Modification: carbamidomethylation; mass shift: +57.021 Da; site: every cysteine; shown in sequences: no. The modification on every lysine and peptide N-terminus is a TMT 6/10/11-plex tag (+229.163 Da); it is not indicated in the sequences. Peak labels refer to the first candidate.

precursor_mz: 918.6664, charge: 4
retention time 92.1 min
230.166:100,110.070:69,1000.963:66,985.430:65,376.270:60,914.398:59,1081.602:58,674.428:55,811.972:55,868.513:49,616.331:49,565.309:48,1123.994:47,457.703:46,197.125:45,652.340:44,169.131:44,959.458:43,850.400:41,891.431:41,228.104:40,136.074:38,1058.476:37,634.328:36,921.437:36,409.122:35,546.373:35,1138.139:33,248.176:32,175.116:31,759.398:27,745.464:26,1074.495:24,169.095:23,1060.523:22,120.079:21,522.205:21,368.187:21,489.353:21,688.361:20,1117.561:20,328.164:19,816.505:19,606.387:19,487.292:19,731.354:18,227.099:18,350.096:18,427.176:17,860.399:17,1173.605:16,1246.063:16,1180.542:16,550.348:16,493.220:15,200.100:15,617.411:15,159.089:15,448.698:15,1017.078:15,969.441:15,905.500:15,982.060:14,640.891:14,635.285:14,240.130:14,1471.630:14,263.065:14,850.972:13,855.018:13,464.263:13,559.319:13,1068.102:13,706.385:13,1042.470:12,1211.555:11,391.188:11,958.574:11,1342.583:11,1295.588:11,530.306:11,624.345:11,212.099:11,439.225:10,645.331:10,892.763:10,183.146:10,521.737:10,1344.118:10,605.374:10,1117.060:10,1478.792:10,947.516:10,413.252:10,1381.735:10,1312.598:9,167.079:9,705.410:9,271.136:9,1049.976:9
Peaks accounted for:
230.166: intact tag
110.070: Imm-H
1000.963: y15^2
985.430: b7
914.398: b6
616.331: y5
565.309: b3
1123.994: y17^2
652.340: b4
959.458: y8
850.400: b6-64
1058.476: y16^2
634.328: b4-18
921.437: b7-64
175.116: y1
1074.495: y9
120.079: Imm-F
1117.561: b9-64
328.164: internal PVM
487.292: y4
731.354: y6
350.096: internal SM[+15.9949]D
860.399: y7
1246.063: y19^2
1180.542: y18^2
1471.630: y12
464.263: b2
1211.555: y10
1342.583: y11
1295.588: y20^2
530.306: internal N[+0.9840]GK
624.345: a4
645.331: internal N[+0.9840]GKD
1344.118: y21^2
1312.598: b10
1049.976: y16-17^2
Peptide: SFTSM[+15.9949]DAPVMIMN[+0.9840]GKDEMHDVEDELAQR
P(correct): 99%
Monoisotopic mass: 3670.7029 Da
Error: -18.1 ppm
Intensity explained: 44%
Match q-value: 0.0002
Source protein: Gamma-adducin (Add3, Q9QYB5)
Residues: 618-645
Protein's organism: Mus musculus
Order not fixed by the main ion series: S1-F2, M5-D6, G14-D16, L25-Q27

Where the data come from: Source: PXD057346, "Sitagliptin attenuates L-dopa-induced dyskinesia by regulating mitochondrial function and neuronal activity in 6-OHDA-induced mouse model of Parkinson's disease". The sample analysed here came from Mus musculus. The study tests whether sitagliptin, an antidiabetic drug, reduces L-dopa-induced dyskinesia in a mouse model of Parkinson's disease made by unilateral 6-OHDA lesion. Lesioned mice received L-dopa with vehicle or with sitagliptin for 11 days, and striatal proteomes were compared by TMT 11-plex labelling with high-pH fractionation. Sample conditions: run type: fraction series; material: striatum; mixed conditions: vehicle + L-dopa and sitagliptin + L-dopa; fraction: fraction 09. Protease: trypsin. Spectra were acquired by HCD fragmentation; the instrument was Orbitrap Exploris 240.